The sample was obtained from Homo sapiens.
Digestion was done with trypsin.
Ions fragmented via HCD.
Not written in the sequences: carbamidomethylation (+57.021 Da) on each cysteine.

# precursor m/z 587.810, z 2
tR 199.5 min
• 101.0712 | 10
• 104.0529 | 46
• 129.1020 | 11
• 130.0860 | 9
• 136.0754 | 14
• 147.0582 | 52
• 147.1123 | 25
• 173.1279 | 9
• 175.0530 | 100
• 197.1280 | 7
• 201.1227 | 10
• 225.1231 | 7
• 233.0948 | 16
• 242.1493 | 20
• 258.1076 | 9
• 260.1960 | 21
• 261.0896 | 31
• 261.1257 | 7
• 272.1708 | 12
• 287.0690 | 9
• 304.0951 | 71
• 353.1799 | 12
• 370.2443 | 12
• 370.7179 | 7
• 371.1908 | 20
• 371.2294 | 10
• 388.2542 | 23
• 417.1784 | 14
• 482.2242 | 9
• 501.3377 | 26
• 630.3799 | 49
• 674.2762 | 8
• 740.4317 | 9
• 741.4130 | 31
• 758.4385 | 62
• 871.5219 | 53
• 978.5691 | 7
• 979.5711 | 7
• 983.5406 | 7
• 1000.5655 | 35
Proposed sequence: [Carbamyl]-MEIQEIQLK
Probability: 50%
Lower-ranked matches: [Carbamyl]-MELQEIQLK (50%)
Marked peaks, assuming the first: 175.05 [b1] | 304.10 [b2] | 758.44 [y6] | 871.52 [y7] | 147.06 [a1] | 630.38 [y5] | 104.05 [immonium M] | 1000.57 [y8] | 741.41 [y6-NH3] | 501.34 [y4] | 147.11 [y1] | 388.25 [y3] | 260.20 [y2] | 371.19 [int EIQ] | 242.15 [int IQ] | 417.18 [b3] | 370.24 [y3-H2O] | 353.18 [int EIQ-H2O] | 129.10 [y1-H2O] | 101.07 [immonium Q] | 371.23 [y3-NH3] | 740.43 [y6-H2O] | 130.09 [y1-NH3] | 258.11 [int QE] | 674.28 [b5] | 370.72 [y6-H2O^2] | 983.54 [y8-NH3]